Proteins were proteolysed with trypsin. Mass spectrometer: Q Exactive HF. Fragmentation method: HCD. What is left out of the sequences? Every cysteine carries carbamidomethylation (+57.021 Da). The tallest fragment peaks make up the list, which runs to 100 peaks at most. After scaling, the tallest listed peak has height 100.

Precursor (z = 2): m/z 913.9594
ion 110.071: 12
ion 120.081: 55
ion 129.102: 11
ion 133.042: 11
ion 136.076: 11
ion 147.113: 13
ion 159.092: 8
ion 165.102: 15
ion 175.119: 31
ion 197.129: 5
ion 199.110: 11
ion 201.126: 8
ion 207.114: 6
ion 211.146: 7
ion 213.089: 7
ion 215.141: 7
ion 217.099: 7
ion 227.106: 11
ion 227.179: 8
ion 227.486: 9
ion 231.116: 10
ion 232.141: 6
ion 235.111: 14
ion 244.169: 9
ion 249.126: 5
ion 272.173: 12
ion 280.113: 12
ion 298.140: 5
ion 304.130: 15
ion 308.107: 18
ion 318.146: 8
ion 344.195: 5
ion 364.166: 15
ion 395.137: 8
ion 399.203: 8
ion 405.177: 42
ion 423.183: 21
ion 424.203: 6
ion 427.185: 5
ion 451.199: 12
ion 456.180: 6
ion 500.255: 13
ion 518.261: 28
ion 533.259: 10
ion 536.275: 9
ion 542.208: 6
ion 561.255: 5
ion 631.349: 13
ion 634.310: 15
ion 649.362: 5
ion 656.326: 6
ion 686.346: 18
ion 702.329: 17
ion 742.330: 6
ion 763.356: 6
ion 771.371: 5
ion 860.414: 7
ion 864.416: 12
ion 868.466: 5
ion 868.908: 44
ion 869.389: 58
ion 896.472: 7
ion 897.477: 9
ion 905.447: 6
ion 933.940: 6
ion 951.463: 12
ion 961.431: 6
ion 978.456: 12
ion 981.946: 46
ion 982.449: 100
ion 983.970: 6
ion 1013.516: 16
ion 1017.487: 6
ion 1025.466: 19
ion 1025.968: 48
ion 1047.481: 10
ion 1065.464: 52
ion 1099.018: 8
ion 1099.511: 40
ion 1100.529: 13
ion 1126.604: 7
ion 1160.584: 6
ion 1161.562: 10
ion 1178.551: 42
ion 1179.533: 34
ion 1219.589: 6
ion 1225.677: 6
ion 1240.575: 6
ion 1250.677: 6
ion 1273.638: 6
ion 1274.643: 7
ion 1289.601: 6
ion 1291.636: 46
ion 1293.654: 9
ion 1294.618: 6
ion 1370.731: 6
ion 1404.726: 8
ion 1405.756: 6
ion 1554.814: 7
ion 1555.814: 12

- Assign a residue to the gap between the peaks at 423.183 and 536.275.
  A residue mass of 113.084, that of leucine or isoleucine (L/I), matches the observed gap of 113.092.

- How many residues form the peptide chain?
  The peptide is 16 residues long.

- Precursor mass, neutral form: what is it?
  Result 1825.904 Da; calc: (m/z − 1.00728) × 2.

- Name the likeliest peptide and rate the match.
  SSFTILLSNTETQEEK
How sure: firm

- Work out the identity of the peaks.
  y1 147.113
y4 533.259
y5 634.310
y6 763.356
y8 978.456
y9 1065.464
y10 1178.551
y11 1291.636
y12 1404.726
b4 423.183
b5 536.275
b6 649.362
y1-H2O 129.102
y11-H2O 1273.638
b3-H2O 304.130
b4-H2O 405.177
b5-H2O 518.261
b6-H2O 631.349
parent-NH3^2 905.447
immonium F 120.081
y11-H2O iso1 1274.643
Likely interfering peptide: NGDSVMVLPTIPEEEAK, charge 2, m/z 914.96; its peaks: y6 702.329, y9 1013.516, y10 1126.604, y11 1225.677